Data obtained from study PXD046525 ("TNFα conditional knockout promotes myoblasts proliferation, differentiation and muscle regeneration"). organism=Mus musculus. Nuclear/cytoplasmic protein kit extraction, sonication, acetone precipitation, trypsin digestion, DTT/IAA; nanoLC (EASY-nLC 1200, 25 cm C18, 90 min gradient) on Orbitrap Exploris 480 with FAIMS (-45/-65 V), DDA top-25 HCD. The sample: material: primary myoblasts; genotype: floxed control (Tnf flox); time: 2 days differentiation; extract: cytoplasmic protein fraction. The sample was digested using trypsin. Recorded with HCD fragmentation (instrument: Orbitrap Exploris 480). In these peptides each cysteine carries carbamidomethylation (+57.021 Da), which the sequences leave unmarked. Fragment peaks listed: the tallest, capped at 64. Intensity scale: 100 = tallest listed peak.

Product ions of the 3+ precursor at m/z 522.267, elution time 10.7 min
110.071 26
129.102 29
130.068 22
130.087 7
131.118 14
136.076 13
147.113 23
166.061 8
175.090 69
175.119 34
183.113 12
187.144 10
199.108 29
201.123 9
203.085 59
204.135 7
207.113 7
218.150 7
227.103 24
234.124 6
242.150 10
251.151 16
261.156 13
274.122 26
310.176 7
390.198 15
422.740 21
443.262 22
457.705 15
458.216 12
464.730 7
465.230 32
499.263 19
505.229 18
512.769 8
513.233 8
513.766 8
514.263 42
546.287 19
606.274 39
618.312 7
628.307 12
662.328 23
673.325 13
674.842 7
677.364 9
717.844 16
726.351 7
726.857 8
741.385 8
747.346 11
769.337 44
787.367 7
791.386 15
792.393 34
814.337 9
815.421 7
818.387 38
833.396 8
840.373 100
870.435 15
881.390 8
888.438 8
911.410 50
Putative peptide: LQNWAHEKDPQAK (0.90)
Molecular formula: C69H105N21O21
Stretches of unproven order: N3-H6, E7-D9, P10-Q11
Identified fragments: y1-H2O = 129.102; imm. H = 110.071; y1 = 147.113; y11 2+ = 662.328; y4 = 443.262; y12-NH3 2+ = 717.844; b2 = 242.150; y2-NH3 = 201.123; y12 2+ iso1 = 726.857; y12 2+ = 726.351; y7 = 815.421; y2 = 218.150; y1-NH3 = 130.087